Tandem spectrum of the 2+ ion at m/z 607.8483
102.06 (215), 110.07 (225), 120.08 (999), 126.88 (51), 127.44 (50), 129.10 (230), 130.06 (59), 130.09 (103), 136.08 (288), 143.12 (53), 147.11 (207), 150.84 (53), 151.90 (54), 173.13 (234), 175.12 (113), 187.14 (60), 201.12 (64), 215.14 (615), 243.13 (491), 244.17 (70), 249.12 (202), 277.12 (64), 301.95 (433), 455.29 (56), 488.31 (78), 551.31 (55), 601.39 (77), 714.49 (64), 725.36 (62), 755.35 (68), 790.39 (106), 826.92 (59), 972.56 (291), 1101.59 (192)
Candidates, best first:
#1 IEEEILELVK	high
Mods: none
Chemical formula: C55H95N11O19
Calculated monoisotopic mass: 1213.6806 Da
Matched intensity: 43%
Bonds covered: 5 of 9
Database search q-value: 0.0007
Stretches of unproven order: E3-I5, E7-V9
Explained peaks: 147.11 y1, 488.31 y4, 601.39 y5, 972.56 y8, 1101.59 y9, 551.31 y9²⁺, 243.13 b2, 129.10 y1-H2O, 130.09 y1-NH3, 215.14 a2, 455.29 LELV internal, 102.06 imm(E)

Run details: In terms of species, the sample is from Arabidopsis thaliana. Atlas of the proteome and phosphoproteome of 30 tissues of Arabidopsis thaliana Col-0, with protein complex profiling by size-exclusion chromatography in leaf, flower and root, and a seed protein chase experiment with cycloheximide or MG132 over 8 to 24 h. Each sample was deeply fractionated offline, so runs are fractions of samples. Sample conditions: strain: Columbia-0; genotype: wild type. Peptides were produced with trypsin as the protease. The spectra come from Q Exactive HF, and fragmentation was by HCD.